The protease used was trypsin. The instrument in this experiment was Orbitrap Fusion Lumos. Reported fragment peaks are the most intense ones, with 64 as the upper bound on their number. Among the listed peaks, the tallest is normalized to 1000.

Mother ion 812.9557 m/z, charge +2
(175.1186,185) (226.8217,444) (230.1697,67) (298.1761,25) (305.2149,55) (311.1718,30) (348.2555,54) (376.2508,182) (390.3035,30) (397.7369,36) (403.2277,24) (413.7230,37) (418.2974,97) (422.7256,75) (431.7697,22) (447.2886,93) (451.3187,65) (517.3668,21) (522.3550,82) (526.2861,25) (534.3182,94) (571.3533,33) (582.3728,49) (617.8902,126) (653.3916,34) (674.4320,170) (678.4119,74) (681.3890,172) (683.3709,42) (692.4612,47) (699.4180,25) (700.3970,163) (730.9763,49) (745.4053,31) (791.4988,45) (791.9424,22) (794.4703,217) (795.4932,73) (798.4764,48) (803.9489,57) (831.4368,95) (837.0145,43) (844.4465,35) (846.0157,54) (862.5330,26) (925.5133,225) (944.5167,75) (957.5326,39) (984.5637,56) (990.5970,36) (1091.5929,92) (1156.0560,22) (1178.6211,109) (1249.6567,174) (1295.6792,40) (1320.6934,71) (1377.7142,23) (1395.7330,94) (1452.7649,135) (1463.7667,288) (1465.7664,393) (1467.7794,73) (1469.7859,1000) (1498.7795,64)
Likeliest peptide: (+304.21)-AASFIMPSIIDR
Estimated probability: 99%
Formula: C67[13C]7H122N16[15N]2O20S
Error: -0.6 ppm
Residues whose order the peaks leave open: P7-I9, I10-D11
Identified fragments: 175.12 -> y1 | 298.18 -> internal PSI | 305.21 -> tag ion | 348.26 -> a1 | 376.25 -> b1 | 403.23 -> y3 | 447.29 -> b2 | 526.29 -> internal PSIID | 534.32 -> b3 | 653.39 -> a4 | 681.39 -> b4 | 683.37 -> y6-NH3 | 700.40 -> y6 | 794.47 -> b5 | 803.95 -> prec-H2O²⁺ | 831.44 -> y7 | 925.51 -> b6 | 944.52 -> y8 | 1091.59 -> y9 | 1178.62 -> y10 | 1249.66 -> y11
Looks chimeric with: (+304.21)-HSVSELPVNWWVQPSVIR, charge 3, m/z 813.11; its peaks: 571.35 -> y5 | 699.42 -> y6 | 798.48 -> y7 | 844.45 -> b5 | 957.53 -> b6 | 984.56 -> y8